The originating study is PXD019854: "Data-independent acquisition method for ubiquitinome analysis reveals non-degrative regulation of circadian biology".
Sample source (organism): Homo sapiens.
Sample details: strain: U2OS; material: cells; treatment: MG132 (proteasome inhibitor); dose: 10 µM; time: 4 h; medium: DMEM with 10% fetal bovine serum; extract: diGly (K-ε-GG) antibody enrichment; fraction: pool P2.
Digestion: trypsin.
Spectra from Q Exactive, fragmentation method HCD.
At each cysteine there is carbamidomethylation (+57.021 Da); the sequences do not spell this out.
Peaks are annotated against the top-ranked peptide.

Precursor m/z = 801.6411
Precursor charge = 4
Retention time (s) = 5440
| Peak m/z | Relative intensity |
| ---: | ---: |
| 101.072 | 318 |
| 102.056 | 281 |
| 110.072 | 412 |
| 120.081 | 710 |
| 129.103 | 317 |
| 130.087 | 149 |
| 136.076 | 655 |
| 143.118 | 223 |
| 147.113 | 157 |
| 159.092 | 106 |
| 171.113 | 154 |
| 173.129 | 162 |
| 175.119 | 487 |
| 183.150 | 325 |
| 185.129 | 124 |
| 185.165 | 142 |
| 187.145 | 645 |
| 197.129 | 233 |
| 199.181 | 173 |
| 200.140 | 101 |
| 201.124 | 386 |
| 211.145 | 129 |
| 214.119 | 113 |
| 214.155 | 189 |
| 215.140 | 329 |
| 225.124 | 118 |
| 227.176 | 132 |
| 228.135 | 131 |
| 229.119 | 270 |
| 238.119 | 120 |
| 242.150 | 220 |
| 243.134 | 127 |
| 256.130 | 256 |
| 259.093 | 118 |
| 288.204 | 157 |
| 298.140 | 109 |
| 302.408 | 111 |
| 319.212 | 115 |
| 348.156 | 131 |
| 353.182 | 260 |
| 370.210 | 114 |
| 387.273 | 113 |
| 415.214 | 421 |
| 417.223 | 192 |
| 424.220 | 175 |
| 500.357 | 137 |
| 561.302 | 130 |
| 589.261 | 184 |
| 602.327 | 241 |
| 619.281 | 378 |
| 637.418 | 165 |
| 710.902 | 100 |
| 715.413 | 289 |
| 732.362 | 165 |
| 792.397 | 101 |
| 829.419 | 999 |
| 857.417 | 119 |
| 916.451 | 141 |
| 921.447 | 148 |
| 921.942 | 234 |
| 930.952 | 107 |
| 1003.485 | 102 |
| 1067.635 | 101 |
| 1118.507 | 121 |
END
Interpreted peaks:
* 829.419 = y7
* 136.076 = immonium Y
* 175.119 = y1
* 415.214 = y7^2
* 110.072 = immonium H
* 201.124 = int LS
* 619.281 = y5
* 215.140 = int EL-CO
* 183.150 = int PL-CO
* 101.072 = a1
* 102.056 = immonium E
* 229.119 = int EV
* 353.182 = b3-NH3
* 921.942 = b15-NH3^2
* 242.150 = b2
* 417.223 = y3
* 214.155 = a2
* 424.220 = b4-NH3
* 199.181 = int LI-CO
* 732.362 = y6
* 173.129 = int LS-CO
* 921.447 = b15-H2O^2
* 916.451 = y8
* 227.176 = int LI
* 211.145 = int PL
* 243.134 = int EL
* 1118.507 = y10
* 857.417 = b14-NH3^2
* 259.093 = int EE
* 225.124 = b2-NH3
* 370.210 = b3
* 1003.485 = y9
* 792.397 = b13-H2O^2
Peptide candidates:
1) QLQAYEVEYHVLQEELIDSSPLSDNQR 0.90
Mods: none; Formula: C139H215N37O50; Theoretical neutral mass: 3202.5419 Da; Explained intensity: 59%; Cleavages seen: 10 of 26; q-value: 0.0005; Source protein: TBC1 domain family member 1 (TBC1D1, Q86TI0); Organism: Homo sapiens; Precursor neutral mass: 3202.535 Da; Order taken from the database: Q1-L2, A4-I17, S23-D24, N25-Q26